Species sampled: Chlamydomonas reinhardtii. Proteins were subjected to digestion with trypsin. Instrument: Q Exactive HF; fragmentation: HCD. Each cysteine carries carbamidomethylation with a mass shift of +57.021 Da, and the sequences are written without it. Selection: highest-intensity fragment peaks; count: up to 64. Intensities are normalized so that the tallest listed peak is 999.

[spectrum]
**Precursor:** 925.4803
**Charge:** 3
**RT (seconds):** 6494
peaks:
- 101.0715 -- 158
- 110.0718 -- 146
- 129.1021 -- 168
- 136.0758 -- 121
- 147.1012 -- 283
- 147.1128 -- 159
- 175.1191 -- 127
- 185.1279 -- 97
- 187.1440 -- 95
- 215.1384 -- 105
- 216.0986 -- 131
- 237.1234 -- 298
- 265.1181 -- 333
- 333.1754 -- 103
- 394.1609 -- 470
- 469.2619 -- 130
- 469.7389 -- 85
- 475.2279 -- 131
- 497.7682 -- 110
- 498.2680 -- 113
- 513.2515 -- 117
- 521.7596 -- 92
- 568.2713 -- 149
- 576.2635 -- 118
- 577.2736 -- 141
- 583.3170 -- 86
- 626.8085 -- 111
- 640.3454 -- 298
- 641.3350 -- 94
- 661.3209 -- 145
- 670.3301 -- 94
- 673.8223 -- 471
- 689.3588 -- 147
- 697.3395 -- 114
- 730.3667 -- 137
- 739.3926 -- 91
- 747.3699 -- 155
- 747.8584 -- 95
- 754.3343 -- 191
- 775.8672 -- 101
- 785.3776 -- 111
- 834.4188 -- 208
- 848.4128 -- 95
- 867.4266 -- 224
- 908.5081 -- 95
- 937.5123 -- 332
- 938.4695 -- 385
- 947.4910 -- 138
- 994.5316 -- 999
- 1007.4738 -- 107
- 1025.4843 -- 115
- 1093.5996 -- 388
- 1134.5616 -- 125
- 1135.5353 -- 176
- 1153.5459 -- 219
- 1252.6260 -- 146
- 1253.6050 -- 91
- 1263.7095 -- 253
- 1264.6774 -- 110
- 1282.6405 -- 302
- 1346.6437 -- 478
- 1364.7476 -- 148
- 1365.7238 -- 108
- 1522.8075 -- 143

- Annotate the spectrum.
  y1: 147.1128
y3: 333.1754
y5: 583.3170
y6: 640.3454
y9: 937.5123
y9 2+: 469.2619
y10: 994.5316
y10 2+: 497.7682
y11: 1093.5996
y13: 1263.7095
y14: 1364.7476
y16: 1522.8075
b2: 185.1279
b7: 754.3343
b8: 867.4266
b9: 938.4695
b9 2+: 469.7389
b10: 1025.4843
b10 2+: 513.2515
b11: 1153.5459
b11 2+: 577.2736
b12: 1252.6260
b12 2+: 626.8085
b13 2+: 670.3301
y1-H2O: 129.1021
b10-H2O: 1007.4738
b11-H2O: 1135.5353
b11-H2O 2+: 568.2713
b13-H2O 2+: 661.3209
b14-NH3 2+: 697.3395
b15-H2O 2+: 747.3699
b15-NH3 2+: 747.8584
b16-H2O 2+: 775.8672
int(SQ): 216.0986
imm Q: 101.0715
imm H: 110.0718
y10 2+ 13C: 498.2680

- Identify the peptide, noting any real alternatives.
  {"IASHSEELASQVSATGLVGPTVGHLADK": 0.99}

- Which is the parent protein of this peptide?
  Uncharacterized protein (CHLRE_12g522150v5, A0A2K3D452), residues 260 to 287.

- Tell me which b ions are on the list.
  b2, b7, b8, b9, b10, b11, b12 and b13.

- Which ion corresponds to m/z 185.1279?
  The peak at m/z 185.1279 comes from b2, that is, the first 2 residues (IA), charge 1+.

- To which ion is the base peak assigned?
  At m/z 994.5316: y10, corresponding to the last 10 residues (GPTVGHLADK), charge 1+.